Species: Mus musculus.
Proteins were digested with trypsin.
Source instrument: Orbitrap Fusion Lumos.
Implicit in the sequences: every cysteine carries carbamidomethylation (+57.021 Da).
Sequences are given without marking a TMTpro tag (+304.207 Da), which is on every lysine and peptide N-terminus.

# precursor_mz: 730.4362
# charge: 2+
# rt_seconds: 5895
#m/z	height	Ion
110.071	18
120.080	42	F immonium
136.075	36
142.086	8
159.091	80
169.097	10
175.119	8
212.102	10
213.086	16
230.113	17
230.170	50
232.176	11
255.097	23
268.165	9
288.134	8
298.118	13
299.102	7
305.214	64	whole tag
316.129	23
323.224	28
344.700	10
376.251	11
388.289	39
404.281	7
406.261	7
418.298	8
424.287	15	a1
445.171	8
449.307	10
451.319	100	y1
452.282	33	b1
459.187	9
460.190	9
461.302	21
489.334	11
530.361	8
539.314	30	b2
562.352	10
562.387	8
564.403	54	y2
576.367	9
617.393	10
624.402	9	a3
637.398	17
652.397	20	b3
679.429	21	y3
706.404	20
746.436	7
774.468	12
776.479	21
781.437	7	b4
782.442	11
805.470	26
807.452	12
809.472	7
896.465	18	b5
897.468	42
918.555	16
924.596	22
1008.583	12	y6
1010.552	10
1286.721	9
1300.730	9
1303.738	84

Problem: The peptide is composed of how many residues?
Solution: 7 residues long.

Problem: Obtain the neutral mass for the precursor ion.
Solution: Taking the proton mass 1.00728 off the m/z and then multiplying by 2 gives 1458.858 Da.

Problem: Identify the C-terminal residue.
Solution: Lysine [K].

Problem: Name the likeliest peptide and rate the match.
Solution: FSIEDLK
Estimated confidence: 0.95

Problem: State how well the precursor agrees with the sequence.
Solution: The computed m/z is 730.4362; the error is therefore -0.1 ppm.